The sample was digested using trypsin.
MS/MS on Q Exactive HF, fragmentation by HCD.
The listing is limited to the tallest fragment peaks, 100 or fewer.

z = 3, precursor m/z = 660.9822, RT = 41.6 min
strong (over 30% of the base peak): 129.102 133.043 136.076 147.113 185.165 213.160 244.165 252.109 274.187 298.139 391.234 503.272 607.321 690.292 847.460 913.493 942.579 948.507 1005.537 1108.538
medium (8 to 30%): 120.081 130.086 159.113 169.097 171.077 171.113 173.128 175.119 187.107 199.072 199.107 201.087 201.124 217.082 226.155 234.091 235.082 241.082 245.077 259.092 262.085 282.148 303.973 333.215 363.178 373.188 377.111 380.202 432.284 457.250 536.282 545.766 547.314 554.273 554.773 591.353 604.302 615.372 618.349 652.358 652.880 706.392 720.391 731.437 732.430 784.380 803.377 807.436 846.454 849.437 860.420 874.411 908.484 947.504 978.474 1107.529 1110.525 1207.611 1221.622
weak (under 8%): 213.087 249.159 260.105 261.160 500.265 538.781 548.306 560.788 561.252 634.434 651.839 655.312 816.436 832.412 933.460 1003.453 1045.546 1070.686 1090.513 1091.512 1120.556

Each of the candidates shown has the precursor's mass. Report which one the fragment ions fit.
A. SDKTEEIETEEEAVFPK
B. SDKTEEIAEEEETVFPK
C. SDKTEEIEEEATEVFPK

The answer is B. b and y ions that find a matching peak: 6 for A, 14 for B and 7 for C.

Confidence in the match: confident, 99%
Peak assignments: 120.081 = imm. F | 129.102 = y1-H2O | 130.086 = y1-NH3 | 147.113 = y1 | 226.155 = y2-H2O | 244.165 = y2 | 391.234 = y3 | 554.273 = y9 2+ | 561.252 = b5 | 591.353 = y5 | 655.312 = prec-NH3 3+ | 690.292 = b6 | 720.391 = y6 | 803.377 = b7 | 832.412 = y7-NH3 | 849.437 = y7 | 874.411 = b8 | 978.474 = y8 | 1003.453 = b9 | 1107.529 = y9